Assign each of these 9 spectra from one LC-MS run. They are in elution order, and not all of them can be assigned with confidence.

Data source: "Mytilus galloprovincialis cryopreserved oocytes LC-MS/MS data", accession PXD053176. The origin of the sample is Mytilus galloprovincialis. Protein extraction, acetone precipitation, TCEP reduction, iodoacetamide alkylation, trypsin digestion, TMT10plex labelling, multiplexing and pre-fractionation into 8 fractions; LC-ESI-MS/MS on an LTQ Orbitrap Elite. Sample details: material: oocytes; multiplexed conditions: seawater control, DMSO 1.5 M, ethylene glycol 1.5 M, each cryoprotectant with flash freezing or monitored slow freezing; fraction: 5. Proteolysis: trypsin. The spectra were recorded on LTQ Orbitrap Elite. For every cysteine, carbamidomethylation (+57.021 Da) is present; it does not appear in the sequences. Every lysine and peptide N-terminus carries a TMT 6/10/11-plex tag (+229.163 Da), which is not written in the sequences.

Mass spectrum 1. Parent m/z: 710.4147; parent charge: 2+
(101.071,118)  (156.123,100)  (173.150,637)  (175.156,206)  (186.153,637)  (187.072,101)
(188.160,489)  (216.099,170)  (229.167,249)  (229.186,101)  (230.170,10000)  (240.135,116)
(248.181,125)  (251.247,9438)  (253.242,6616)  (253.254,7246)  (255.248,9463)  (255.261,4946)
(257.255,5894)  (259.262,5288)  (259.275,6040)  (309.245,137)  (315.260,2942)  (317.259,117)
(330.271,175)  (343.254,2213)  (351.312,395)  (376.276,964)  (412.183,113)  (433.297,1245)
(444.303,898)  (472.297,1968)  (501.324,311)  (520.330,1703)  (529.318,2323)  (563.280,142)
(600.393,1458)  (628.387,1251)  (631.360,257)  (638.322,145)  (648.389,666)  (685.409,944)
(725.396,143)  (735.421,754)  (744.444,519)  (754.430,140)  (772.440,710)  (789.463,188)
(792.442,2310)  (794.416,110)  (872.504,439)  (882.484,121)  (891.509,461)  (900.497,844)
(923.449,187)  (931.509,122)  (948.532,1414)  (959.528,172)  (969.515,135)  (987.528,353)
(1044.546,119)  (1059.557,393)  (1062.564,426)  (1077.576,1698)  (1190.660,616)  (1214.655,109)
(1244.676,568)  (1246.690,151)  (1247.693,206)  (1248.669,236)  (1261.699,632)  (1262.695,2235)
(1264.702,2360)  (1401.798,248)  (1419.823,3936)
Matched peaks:
mz,ion
376.276,y(1) +K
433.297,y(2) +G
520.330,y(3) +S
648.389,y(4) +Q
735.421,y(5) +S
792.442,y(6) +G
891.509,y(7) +V
948.532,y(8) +G
1077.576,y(9) +E
343.254,b(1) +I
472.297,b(2) +E
529.318,b(3) +G
628.387,b(4) +V
685.409,b(5) +G
772.440,b(6) +S
900.497,b(7) +Q
987.528,b(8) +S
1044.546,b(9) +G
631.360,y(4)-NH3
931.509,y(8)-NH3
1059.557,y(9)-H2O
754.430,b(6)-H2O
882.484,b(7)-H2O
969.515,b(8)-H2O
315.260,a(1)
444.303,a(2)
501.324,a(3)
600.393,a(4)
744.444,a(6)
872.504,a(7)
1419.823,parent
101.071,imm Q
230.170,intact tag
Peptide: IEGVGSQSGK - 99%
Monoisotopic mass: 1418.8135 Da; Error: +1.0 ppm; Bond coverage: 9 of 9; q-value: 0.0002; Source protein: Peptidyl-prolyl cis-trans isomerase (MGAL_10B026660, A0A8B6BIH5); Protein positions: 156-165; Order not fixed by the main ion series: none

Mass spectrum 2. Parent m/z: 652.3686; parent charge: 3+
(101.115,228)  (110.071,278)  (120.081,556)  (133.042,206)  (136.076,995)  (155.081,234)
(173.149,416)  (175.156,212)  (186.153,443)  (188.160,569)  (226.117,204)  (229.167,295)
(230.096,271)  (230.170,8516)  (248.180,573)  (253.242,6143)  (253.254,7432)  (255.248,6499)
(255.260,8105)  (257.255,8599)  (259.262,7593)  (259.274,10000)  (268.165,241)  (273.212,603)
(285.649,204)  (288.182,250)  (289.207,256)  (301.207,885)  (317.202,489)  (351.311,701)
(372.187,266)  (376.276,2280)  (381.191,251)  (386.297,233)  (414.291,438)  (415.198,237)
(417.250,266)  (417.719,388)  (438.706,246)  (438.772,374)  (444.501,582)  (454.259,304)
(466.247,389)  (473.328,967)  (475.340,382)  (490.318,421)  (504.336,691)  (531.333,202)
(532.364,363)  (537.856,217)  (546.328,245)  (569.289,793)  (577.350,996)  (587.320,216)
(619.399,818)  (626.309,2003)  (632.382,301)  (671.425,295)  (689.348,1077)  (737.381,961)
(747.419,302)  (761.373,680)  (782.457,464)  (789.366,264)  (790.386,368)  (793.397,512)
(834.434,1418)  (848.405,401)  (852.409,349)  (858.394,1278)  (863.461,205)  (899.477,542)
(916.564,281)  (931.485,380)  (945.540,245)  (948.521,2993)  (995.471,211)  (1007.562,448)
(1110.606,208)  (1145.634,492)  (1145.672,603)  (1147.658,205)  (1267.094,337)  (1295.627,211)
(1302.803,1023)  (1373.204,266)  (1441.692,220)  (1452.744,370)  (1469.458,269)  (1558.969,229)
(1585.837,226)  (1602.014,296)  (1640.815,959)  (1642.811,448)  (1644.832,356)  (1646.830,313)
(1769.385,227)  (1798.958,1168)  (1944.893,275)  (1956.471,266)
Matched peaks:
mz,ion
376.276,y(1) +K
475.340,y(2) +V
532.364,y(3) +G
619.399,y(4) +S
782.457,y(5) +Y
1007.562,y(7) +PQ
417.250,b(3)²⁺ +MKD
948.521,b(4) +D
587.320,b(6)²⁺ +PQ
931.485,b(4)-NH3
466.247,b(4)-NH3²⁺
136.076,imm Y
230.170,intact tag
Peptide: MKDDPQYSGVK - 90%
Monoisotopic mass: 1954.0802 Da; Error: +1.9 ppm; Bond coverage: 7 of 10; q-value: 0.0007; Source protein: Uncharacterized protein (MGAL_10B062647, A0A8B6H3C7); Protein positions: 304-314; Order not fixed by the main ion series: M1-D3, P5-Q6
Apparently also in the isolation window: SHDGYSFPPCSNK, charge 3, m/z 651.99; its peaks: b(2) 454.259, y(2) 490.318, b(3) 569.289, y(3) 577.350, b(4) 626.309, y(4) 737.381, b(5) 789.366, y(5) 834.434

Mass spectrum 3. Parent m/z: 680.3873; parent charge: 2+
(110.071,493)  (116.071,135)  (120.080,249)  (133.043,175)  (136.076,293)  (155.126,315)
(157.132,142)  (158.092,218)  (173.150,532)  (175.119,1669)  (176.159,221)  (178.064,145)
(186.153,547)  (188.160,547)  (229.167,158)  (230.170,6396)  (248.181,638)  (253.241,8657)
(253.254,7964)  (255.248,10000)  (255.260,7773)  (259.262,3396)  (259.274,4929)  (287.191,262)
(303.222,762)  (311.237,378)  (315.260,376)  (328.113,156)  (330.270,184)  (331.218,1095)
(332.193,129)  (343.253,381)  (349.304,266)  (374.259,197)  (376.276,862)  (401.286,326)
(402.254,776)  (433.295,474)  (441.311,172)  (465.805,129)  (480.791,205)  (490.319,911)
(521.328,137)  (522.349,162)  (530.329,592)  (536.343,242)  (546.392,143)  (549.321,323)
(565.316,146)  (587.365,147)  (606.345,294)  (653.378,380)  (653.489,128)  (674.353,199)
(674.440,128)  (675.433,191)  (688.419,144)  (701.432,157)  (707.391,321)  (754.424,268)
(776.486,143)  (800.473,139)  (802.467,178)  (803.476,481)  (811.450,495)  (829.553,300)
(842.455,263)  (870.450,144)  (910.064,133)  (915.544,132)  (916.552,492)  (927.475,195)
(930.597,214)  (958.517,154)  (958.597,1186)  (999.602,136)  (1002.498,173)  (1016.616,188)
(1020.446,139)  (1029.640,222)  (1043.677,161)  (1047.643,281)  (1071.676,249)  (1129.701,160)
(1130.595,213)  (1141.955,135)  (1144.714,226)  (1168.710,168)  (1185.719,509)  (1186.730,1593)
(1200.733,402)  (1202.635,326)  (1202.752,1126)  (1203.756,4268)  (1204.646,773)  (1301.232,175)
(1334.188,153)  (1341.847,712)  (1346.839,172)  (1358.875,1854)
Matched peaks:
mz,ion
376.276,y(1) +K
433.295,y(2) +G
490.319,y(3) +G
653.378,y(4) +Y
754.424,y(5) +T
811.450,y(6) +G
958.517,y(7) +F
331.218,b(1) +T
402.254,b(2) +A
549.321,b(3) +F
606.345,b(4) +G
707.391,b(5) +T
870.450,b(6) +Y
927.475,b(7) +G
303.222,a(1)
374.259,a(2)
521.328,a(3)
842.455,a(6)
120.080,imm F
136.076,imm Y
230.170,intact tag
Peptide: TAFGTYGGK - 90%
Monoisotopic mass: 1358.7600 Da; Error: +0.0 ppm; Bond coverage: 8 of 8; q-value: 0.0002; Order not fixed by the main ion series: none

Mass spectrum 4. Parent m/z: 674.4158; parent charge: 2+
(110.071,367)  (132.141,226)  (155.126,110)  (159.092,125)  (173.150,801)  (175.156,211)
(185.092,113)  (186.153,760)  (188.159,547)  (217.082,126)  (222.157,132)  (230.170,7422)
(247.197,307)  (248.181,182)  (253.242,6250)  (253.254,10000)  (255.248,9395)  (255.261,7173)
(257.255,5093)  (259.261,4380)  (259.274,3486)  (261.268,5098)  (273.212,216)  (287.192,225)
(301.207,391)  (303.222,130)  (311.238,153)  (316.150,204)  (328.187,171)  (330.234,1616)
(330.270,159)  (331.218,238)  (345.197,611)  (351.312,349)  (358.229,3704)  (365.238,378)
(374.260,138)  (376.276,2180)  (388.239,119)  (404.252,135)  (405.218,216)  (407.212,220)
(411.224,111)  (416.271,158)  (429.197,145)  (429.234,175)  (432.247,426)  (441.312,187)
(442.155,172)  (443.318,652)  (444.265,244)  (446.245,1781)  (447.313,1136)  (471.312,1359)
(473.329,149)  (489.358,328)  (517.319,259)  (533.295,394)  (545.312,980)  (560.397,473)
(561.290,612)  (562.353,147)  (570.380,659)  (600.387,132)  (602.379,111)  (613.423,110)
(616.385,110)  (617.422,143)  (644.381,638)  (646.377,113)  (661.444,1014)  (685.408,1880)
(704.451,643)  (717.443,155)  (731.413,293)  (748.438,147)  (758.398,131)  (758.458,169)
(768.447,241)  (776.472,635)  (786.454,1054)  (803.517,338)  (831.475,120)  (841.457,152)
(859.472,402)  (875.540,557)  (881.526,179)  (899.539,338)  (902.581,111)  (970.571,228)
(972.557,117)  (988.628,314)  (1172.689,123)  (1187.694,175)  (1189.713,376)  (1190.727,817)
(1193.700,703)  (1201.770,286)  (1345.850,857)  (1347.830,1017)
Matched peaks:
mz,ion
376.276,y(1) +K
489.358,y(2) +L
617.422,y(3) +Q
704.451,y(4) +S
803.517,y(5) +V
902.581,y(6) +V
331.218,b(1) +T
446.245,b(2) +D
545.312,b(3) +V
644.381,b(4) +V
731.413,b(5) +S
859.472,b(6) +Q
972.557,b(7) +L
600.387,y(3)-NH3
841.457,b(6)-H2O
303.222,a(1)
517.319,a(3)
616.385,a(4)
831.475,a(6)
1347.830,parent
230.170,intact tag
Peptide: TDVVSQLK - 90%
Monoisotopic mass: 1346.8175 Da; Error: -0.3 ppm; Bond coverage: 7 of 7; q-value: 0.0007; Source protein: Eukaryotic translation initiation factor 3 subunit E (MGAL_10B018328, A0A8B6E095); Protein positions: 76-83; Order not fixed by the main ion series: none

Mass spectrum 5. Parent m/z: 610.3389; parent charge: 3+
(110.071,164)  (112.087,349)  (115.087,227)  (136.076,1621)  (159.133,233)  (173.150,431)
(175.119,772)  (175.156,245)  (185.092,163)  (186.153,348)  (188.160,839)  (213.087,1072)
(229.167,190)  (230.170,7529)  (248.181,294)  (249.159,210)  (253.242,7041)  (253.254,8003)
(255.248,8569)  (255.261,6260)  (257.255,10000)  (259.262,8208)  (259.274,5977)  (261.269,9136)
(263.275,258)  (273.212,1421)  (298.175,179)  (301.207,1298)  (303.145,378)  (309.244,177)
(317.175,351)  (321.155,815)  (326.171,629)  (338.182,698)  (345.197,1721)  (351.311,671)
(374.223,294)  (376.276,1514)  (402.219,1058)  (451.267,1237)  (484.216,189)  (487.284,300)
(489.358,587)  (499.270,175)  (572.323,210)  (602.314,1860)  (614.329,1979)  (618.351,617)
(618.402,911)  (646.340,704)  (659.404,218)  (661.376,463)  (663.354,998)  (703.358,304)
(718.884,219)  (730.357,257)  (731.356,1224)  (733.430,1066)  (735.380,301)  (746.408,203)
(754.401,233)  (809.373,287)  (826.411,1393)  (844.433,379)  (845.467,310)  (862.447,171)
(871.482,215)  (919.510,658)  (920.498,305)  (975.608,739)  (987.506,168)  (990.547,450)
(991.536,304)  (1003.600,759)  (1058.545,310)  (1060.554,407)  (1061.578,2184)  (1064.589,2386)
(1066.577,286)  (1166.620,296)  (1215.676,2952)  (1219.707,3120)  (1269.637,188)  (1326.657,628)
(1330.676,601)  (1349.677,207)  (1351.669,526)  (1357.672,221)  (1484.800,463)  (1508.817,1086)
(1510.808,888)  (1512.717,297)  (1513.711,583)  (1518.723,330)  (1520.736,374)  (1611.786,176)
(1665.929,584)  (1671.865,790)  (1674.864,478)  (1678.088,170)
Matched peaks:
mz,ion
338.182,y(2) +RY
614.329,y(4) +IY
826.411,y(6) +PD
1484.800,y(10)
345.197,b(1) +D
402.219,b(2) +G
499.270,b(3) +P
646.340,b(4) +F
1003.600,b(5) +K
1215.676,b(7) +PD
746.408,b(9)²⁺ +IY
321.155,y(2)-NH3
484.216,y(3)-NH3
374.223,a(2)
975.608,a(5)
112.087,imm R-NH3
136.076,imm Y
230.170,intact tag
Peptide: DGPFKPDIYRY - 90%
Monoisotopic mass: 1827.9925 Da; Error: +1.3 ppm; Bond coverage: 7 of 10; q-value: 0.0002; Source protein: Adenosylhomocysteinase (MGAL_10B091492, A0A8B6DSL8); Protein positions: 423-433; Order not fixed by the main ion series: P6-D7, I8-Y9, R10-Y11

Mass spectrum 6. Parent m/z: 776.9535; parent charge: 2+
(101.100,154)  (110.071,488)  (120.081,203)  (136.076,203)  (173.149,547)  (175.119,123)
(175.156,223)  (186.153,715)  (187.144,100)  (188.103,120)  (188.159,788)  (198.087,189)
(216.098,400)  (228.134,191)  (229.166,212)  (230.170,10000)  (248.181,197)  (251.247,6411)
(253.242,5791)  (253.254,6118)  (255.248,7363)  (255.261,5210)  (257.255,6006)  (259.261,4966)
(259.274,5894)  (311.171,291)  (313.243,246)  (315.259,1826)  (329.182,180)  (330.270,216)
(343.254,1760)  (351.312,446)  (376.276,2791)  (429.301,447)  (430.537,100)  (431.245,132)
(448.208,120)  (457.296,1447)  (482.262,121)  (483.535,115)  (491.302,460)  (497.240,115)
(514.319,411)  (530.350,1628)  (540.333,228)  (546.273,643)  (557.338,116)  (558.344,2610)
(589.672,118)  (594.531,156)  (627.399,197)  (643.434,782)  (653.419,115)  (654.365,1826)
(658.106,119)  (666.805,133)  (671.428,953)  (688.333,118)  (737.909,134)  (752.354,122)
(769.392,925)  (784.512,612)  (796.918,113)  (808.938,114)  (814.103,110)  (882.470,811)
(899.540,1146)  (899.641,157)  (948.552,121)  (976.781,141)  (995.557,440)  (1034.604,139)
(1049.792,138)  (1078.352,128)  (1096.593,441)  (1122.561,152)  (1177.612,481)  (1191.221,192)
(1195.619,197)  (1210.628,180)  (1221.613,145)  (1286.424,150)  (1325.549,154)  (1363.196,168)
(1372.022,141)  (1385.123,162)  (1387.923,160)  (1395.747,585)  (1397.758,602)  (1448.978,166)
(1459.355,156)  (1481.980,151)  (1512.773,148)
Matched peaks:
mz,ion
376.276,y(1) +K
491.302,y(2) +D
654.365,y(3) +Y
769.392,y(4) +D
882.470,y(5) +L
995.557,y(6) +I
343.254,b(1) +L
457.296,b(2) +N
558.344,b(3) +T
671.428,b(4) +I
784.512,b(5) +L
899.540,b(6) +D
540.333,b(3)-H2O
653.419,b(4)-H2O
315.259,a(1)
429.301,a(2)
530.350,a(3)
643.434,a(4)
311.171,NTI-H2O internal
329.182,NTI internal
136.076,imm Y
230.170,intact tag
Peptide: LNTILDYDK - 99%
Monoisotopic mass: 1551.8914 Da; Error: +0.7 ppm; Bond coverage: 8 of 8; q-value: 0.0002; Order not fixed by the main ion series: none

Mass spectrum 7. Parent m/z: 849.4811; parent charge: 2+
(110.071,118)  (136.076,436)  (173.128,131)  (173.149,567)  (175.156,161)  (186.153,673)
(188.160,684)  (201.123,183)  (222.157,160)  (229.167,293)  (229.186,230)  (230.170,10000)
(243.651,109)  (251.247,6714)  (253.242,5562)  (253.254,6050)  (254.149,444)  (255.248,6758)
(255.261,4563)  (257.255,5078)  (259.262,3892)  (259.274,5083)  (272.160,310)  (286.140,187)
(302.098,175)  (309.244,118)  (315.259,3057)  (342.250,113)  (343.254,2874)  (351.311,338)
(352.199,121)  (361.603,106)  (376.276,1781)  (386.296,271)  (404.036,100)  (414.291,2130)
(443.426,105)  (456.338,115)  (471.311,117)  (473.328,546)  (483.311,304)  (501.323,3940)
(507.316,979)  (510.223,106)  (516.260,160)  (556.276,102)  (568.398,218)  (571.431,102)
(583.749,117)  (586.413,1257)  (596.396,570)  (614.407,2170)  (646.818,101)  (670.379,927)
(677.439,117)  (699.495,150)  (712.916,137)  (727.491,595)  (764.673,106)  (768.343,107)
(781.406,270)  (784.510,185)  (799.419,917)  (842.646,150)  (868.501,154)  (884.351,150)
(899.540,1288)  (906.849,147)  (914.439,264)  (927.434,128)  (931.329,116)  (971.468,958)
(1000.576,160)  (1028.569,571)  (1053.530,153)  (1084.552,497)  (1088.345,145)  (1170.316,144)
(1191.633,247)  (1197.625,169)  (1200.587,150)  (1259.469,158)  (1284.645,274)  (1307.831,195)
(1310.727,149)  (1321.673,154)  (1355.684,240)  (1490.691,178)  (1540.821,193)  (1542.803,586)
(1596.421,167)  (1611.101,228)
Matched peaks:
mz,ion
376.276,y(1) +K
507.316,y(2) +M
670.379,y(3) +Y
799.419,y(4) +E
914.439,y(5) +D
971.468,y(6) +G
1084.552,y(7) +I
1197.625,y(8) +L
343.254,b(1) +I
414.291,b(2) +A
501.323,b(3) +S
614.407,b(4) +L
727.491,b(5) +I
784.510,b(6) +G
899.540,b(7) +D
1028.569,b(8) +E
1191.633,b(9) +Y
781.406,y(4)-H2O
483.311,b(3)-H2O
596.396,b(4)-H2O
315.259,a(1)
386.296,a(2)
473.328,a(3)
586.413,a(4)
699.495,a(5)
254.149,ASL-H2O internal
272.160,ASL internal
286.140,IGD internal
302.098,GDE internal
136.076,imm Y
230.170,intact tag
Peptide: IASLIGDEYMK - 99%
Monoisotopic mass: 1696.9475 Da; Error: +0.1 ppm; Bond coverage: 10 of 10; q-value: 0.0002; Source protein: Solute carrier family 3 (Neutral and basic amino acid transporter), member 1 (MGAL_10B091771, A0A8B6HKA7); Protein positions: 450-460; Order not fixed by the main ion series: none

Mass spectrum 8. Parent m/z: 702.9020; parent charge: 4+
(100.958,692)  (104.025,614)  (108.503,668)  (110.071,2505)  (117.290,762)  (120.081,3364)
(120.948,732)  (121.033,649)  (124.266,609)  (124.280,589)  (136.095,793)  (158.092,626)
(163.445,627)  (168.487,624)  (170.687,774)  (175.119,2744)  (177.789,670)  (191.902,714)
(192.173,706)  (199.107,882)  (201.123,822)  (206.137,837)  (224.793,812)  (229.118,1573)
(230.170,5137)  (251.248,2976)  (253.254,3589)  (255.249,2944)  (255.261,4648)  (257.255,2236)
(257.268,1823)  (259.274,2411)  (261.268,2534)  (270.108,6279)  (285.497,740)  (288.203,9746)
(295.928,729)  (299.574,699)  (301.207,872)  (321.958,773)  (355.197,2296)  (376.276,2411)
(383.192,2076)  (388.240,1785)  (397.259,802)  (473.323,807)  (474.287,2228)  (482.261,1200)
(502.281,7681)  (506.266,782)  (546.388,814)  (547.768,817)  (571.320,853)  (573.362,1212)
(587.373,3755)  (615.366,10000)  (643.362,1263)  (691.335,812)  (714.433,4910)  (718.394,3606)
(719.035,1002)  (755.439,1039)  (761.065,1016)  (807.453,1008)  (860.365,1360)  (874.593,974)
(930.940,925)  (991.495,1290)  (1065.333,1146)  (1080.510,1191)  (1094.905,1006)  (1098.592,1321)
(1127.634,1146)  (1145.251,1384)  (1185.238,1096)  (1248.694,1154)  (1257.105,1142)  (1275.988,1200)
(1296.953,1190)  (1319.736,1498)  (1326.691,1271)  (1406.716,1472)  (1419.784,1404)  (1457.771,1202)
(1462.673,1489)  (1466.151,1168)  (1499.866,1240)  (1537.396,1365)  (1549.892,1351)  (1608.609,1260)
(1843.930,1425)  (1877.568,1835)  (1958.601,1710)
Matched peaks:
mz,ion
175.119,y(1) +R
288.203,y(2) +I
571.320,y(5) +PAD
807.453,y(13)²⁺
301.207,b(1) +A
388.240,b(2) +S
502.281,b(3) +N
615.366,b(4) +L
714.433,b(5) +V
158.092,y(1)-NH3
474.287,a(3)
587.373,a(4)
270.108,PGD internal
383.192,PGDI internal
482.261,PGDIV internal
230.170,intact tag
Peptide: ASNLVPGDIVEVSVGDKVPADIR - 90%
Monoisotopic mass: 2807.5799 Da; Error: -0.3 ppm; Bond coverage: 9 of 22; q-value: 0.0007; Source protein: Calcium-transporting ATPase (MGAL_10B034809, A0A8B6G4E0); Protein positions: 142-164; Order not fixed by the main ion series: P6-V10, E11-V18, P19-D21

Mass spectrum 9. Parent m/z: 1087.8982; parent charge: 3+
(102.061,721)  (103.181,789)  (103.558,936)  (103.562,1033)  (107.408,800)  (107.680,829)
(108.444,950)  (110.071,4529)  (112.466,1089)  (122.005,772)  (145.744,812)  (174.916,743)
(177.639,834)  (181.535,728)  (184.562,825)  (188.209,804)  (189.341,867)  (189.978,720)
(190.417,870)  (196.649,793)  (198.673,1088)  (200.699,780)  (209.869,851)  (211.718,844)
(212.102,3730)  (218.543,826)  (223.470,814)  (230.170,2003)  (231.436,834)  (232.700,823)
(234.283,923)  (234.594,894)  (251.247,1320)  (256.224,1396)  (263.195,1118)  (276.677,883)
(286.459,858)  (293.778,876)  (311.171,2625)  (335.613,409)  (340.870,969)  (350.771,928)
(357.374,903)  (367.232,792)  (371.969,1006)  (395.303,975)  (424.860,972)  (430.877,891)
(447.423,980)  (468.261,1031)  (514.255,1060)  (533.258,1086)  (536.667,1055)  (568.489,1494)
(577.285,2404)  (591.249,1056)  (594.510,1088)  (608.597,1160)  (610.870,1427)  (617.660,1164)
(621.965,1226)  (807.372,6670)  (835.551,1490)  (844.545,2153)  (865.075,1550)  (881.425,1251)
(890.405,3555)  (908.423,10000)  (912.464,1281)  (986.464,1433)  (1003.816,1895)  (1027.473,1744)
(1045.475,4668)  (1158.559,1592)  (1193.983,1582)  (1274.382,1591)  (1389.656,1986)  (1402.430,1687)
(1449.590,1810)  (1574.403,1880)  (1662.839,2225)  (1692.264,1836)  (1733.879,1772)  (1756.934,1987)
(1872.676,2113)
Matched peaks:
mz,ion
577.285,b(3) +MTD
807.372,b(5) +TE
908.423,b(6) +T
1045.475,b(7) +H
1158.559,b(8) +I
890.405,b(6)-H2O
1027.473,b(7)-H2O
986.464,b(15)-NH3²⁺
311.171,PNV internal
110.071,imm H
230.170,intact tag
Peptide: MTDTETHIPNVYEEVVGVVNITTLTTR - 60%; alternatively other - 40%